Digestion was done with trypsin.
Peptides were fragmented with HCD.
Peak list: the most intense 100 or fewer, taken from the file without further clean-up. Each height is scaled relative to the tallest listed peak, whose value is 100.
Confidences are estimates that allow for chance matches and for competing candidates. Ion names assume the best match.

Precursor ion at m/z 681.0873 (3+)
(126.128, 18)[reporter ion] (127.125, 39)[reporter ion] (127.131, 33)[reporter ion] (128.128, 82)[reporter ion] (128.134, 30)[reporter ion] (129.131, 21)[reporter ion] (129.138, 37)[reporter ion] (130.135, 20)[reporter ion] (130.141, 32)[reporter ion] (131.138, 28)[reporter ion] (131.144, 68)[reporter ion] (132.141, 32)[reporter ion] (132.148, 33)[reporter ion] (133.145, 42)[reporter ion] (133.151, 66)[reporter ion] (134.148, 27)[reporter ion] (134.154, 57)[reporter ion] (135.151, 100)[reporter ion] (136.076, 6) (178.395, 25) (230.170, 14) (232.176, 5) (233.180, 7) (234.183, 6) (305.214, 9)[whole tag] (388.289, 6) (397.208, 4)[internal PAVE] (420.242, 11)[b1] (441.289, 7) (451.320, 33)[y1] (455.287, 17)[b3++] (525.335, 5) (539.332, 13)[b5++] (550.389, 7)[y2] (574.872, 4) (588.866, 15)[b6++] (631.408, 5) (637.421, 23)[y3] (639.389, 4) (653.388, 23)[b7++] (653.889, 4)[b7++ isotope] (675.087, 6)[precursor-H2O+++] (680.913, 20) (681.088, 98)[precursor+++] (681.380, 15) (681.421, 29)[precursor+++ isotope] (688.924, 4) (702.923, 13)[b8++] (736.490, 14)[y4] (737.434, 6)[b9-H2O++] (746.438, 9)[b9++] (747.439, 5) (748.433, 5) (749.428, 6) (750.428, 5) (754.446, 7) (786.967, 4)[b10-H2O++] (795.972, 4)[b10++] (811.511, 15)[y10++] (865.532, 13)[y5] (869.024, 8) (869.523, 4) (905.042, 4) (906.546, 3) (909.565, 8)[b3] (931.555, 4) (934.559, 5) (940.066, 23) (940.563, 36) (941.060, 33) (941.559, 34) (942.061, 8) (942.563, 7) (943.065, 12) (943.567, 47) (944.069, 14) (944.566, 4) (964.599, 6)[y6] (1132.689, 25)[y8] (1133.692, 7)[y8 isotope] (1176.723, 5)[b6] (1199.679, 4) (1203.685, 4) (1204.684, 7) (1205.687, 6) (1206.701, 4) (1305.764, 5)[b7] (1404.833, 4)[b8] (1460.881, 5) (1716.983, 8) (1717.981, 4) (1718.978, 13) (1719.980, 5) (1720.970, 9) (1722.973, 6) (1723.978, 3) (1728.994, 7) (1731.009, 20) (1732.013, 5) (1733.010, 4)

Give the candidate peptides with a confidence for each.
{"(+304.21)-DGK(+304.21)PAVEVSVK(+304.21)": "almost certain"}

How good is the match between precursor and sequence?
The calculated m/z equals 681.0873; accordingly, the error equals 0.0 ppm.

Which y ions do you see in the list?
y1, y2, y3, y4, y5, y6, y8 and y10.